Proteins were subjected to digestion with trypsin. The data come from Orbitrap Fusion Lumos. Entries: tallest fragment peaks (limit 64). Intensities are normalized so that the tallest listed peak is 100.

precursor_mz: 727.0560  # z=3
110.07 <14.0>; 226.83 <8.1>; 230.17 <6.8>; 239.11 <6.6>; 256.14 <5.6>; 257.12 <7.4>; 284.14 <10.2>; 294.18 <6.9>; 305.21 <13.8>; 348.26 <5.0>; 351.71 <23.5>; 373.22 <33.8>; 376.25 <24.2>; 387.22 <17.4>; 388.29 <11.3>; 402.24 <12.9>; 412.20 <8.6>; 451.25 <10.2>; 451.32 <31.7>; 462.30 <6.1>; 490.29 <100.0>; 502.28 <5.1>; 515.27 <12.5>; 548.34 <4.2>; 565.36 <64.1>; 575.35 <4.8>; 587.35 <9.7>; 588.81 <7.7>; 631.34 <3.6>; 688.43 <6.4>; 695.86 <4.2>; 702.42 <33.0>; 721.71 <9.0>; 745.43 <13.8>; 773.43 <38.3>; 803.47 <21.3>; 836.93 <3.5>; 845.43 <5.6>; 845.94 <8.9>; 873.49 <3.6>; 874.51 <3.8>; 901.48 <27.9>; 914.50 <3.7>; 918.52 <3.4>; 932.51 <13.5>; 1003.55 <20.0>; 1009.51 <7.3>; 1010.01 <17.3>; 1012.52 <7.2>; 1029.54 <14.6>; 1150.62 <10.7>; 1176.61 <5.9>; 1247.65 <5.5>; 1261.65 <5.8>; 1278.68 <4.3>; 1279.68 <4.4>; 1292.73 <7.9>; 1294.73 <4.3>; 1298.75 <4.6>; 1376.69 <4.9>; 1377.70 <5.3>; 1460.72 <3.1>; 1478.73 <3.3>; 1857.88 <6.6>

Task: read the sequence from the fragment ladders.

The precursor's neutral mass is 2178.146 Da, given m/z 727.0560 and charge 3+.

y ladder as read from the C-terminus, with water plus a proton (19.018) as the base:
y1 451.32: +432.30 = K(+304.21)
y2 565.36: +114.04 = N
y3 702.42: +137.06 = H
y4 803.47: +101.05 = T
y5 932.51: +129.04 = E
y6 1003.55: +71.04 = A
y7 1150.62: +147.07 = F
y8 1278.68: +128.06 = Q
Subtracting the last y ion from MH+: 900.47 = a stretch of undetermined residues

b ions in order from the N-terminus, measured from a proton (1.007):
b1 376.25: +375.24 = A with the terminal +304.21
b2 490.29: +114.04 = N
b3 587.35: +97.06 = P
b4 773.43: +186.08 = W
b5 901.48: +128.05 = Q
b6 1029.54: +128.06 = Q
b7 1176.61: +147.07 = F
b8 1247.65: +71.04 = A
b9 1376.69: +129.04 = E

The peptide in the match is [+304.2071]-ANPWQQFAETHNK[+304.2071], at 2178.147 Da by calculation.

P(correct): 99%
Interpreted peaks:
y1: 451.32
y2: 565.36
y3: 702.42
y3(2+): 351.71
y4: 803.47
y4(2+): 402.24
y5: 932.51
y6: 1003.55
y6(2+): 502.28
y7: 1150.62
y8: 1278.68
y11(2+): 845.43
b1: 376.25
b2: 490.29
b3: 587.35
b4: 773.43
b5: 901.48
b6: 1029.54
b7: 1176.61
b8: 1247.65
b9: 1376.69
y2-NH3: 548.34
y5-H2O: 914.50
y8-NH3: 1261.65
y11-NH3(2+): 836.93
b6-NH3: 1012.52
b10-NH3: 1460.72
a1: 348.26
a2: 462.30
a4: 745.43
a5: 873.49
int. TH: 239.11
int. PW-CO: 256.14
int. QQ: 257.12
int. PW: 284.14
int. PWQ: 412.20
imm(H): 110.07
tag ion: 305.21
y11(2+)+i: 845.94
y8+i: 1279.68
b9+i: 1377.70